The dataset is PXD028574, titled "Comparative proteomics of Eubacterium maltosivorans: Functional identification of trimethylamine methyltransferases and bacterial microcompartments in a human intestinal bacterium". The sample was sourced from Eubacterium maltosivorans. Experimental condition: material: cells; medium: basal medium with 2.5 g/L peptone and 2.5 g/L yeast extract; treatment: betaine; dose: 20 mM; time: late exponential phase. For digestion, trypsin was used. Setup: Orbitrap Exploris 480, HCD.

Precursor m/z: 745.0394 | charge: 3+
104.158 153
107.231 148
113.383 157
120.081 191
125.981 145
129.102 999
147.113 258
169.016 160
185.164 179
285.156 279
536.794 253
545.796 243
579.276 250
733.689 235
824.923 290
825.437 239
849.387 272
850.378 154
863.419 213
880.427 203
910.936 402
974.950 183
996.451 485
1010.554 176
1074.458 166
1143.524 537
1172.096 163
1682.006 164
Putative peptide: NGLKTEGYKVFFDEETVEK
Confidence: highly likely
Other contenders: none
PTMs: none
Chemical formula: C101H153N23O34
Theoretical neutral mass: 2232.0950 Da
Precursor mass error: +0.6 ppm
Intensity explained: 57%
Bond coverage: 7 of 18
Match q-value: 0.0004
From protein: Trimethylamine methyltransferase (CPZ25_014370, A0A4P9CC87)
Residues: 43-61
Stretches of unproven order: N1-L3, T5-Y8, K9-V10, D13-E18
Ions assigned: 120.081 imm F; 129.102 y1-H2O; 147.113 y1; 285.156 b3; 536.794 b10-H2O++; 545.796 b10++; 849.387 y7; 863.419 b8; 910.936 y15++; 996.451 y8; 1143.524 y9